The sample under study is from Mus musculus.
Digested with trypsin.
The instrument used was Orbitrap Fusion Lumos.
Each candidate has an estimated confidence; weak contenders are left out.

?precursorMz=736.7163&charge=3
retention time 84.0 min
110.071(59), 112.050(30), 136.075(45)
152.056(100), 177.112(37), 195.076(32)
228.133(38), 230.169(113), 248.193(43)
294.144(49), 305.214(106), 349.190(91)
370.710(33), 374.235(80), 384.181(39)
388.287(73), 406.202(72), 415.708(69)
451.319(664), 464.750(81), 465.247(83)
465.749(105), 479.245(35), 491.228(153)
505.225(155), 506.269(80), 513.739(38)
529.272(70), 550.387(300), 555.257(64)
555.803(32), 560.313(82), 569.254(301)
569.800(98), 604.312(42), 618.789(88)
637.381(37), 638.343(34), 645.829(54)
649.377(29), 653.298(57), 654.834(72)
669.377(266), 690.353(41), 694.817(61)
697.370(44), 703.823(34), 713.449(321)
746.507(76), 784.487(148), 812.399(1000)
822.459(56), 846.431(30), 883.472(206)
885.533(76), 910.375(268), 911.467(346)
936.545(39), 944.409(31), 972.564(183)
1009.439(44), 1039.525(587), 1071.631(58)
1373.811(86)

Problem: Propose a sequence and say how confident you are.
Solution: (tmtpro)-S(ph)WHDVQVSTAYVK(tmtpro), near certain

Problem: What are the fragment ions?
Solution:
m/z 110.071: H immonium
m/z 136.075: Y immonium
m/z 228.133: int VQ
m/z 305.214: tag ion
m/z 349.190: b3-98^2
m/z 451.319: y1
m/z 505.225: b5^2
m/z 550.387: y2
m/z 560.313: b2-98
m/z 569.254: b6^2
m/z 569.800: b7-98^2
m/z 618.789: b7^2
m/z 653.298: b8-18^2
m/z 697.370: b3-98
m/z 703.823: b9-18^2
m/z 713.449: y3
m/z 784.487: y4
m/z 812.399: b4-98
m/z 885.533: y5
m/z 910.375: b4
m/z 911.467: b5-98
m/z 972.564: y6
m/z 1009.439: b5
m/z 1039.525: b6-98
m/z 1071.631: y7

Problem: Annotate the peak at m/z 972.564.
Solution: The peak at m/z 972.564 comes from y6, that is, the last 6 residues (STAYVK), charge 1+.

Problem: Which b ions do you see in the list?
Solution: b4, b5, b6 and b7.

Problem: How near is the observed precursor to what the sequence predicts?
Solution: Theoretical m/z 736.7164; mass error -0.1 ppm.